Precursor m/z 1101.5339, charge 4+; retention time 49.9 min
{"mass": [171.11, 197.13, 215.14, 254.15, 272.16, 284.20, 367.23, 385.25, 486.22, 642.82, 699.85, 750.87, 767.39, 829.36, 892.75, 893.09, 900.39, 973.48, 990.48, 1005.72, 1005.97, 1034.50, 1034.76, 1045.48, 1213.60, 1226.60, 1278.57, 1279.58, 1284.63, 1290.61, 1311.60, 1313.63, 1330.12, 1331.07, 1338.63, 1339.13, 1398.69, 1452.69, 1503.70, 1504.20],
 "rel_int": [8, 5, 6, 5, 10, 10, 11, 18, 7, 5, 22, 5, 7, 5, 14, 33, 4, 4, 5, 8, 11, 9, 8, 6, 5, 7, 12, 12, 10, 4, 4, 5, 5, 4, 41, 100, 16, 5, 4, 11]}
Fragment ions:
767.39 → y6
1045.48 → y8 +YD
1398.69 → y11 +PQK
699.85 → y11²⁺
1338.63 → y22²⁺
892.75 → y22³⁺
1503.70 → y25²⁺ +CNI
171.11 → b2 +LG
284.20 → b3 +L
385.25 → b4 +T
1213.60 → b12
1284.63 → b13 +A
1330.12 → y22-NH3²⁺
367.23 → b4-H2O
1313.63 → b25-H2O²⁺
254.15 → internal-GLT-H2O
272.16 → internal-GLT
486.22 → internal-PSTAE
893.09 → y22³⁺ M+1
1339.13 → y22²⁺ M+1
1504.20 → y25²⁺ M+1
Candidate peptides:
1) LGLTPSTAEIDDAICNIPEFQDDKGVFDPQKYDNFISMR | good
Modified residues: none
Formula: C194H296N48O65S2
Error: +6.6 ppm
Backbone bonds with an ion: 10 of 38
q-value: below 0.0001
From protein: Uncharacterized protein (Amuc_1599, B2ULN2)
Position in protein: 118-156
Taxon: Akkermansia muciniphila
Residues whose order the peaks leave open: L1-G2, P5-D12, C15-I17, P18-D28, P29-K31, Y32-D33, N34-R39

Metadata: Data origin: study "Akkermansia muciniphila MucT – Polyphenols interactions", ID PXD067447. The specimen is from Akkermansia muciniphila ATCC BAA-835. Sample details: strain: MucT (ATCC BAA-835); material: cells; medium: basal medium; treatment: vehicle control; time: 12 h. The proteins underwent trypsin digestion. Fragmentation by HCD; spectra measured on Orbitrap Exploris 480.